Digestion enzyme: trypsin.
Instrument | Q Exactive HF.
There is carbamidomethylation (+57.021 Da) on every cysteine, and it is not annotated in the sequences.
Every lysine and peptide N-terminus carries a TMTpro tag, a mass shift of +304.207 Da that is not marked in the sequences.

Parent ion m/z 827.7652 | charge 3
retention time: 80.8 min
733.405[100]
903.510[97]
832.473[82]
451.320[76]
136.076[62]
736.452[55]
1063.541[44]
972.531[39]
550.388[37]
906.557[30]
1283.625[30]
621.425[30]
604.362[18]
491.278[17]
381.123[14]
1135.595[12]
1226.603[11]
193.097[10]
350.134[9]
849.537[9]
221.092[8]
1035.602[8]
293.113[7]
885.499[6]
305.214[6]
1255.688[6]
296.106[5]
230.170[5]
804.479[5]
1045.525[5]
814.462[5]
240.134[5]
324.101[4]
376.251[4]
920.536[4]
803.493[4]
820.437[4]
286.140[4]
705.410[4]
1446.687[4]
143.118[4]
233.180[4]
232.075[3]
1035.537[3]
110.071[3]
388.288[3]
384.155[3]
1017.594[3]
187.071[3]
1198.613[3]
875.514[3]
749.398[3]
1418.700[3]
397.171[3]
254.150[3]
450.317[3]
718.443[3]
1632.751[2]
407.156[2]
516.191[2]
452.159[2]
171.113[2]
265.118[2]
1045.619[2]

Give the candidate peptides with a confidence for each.
  ADIEVACYGYEGIDAVK (prob. 0.99)

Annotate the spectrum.
733.405 = b4, 903.510 = b6, 832.473 = b5, 451.320 = y1, 136.076 = imm. Y, 736.452 = y4, 1063.541 = b7, 550.388 = y2, 906.557 = y6, 1283.625 = b9, 621.425 = y3, 604.362 = b3, 491.278 = b2, 381.123 = internal CYG, 1226.603 = b8, 193.097 = internal YG-CO, 350.134 = internal GYE, 849.537 = y5, 221.092 = internal YG, 1035.602 = y7, 293.113 = internal YE, 885.499 = b6-H2O, 305.214 = whole tag, 1255.688 = y9, 296.106 = internal CY-CO, 804.479 = a5, 1045.525 = b7-H2O, 814.462 = b5-H2O, 324.101 = internal CY, 376.251 = b1, 286.140 = internal GID, 705.410 = a4, 1446.687 = b10, 143.118 = internal VA-CO, 232.075 = internal AC, 384.155 = internal YGY, 1017.594 = y7-H2O, 187.071 = internal EG, 1198.613 = a8, 875.514 = a6, 1418.700 = a10, 718.443 = y4-H2O, 1632.751 = b12, 407.156 = internal GYEG, 452.159 = internal ACYG, 171.113 = internal VA, 265.118 = internal YE-CO

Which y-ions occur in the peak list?
y1, y2, y3, y4, y5, y6, y7 and y9.

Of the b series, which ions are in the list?
b1, b2, b3, b4, b5, b6, b7, b8, b9, b10 and b12.

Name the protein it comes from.
Eukaryotic translation initiation factor 2 subunit 1 (Eif2s1, P68101), residues 193 to 209.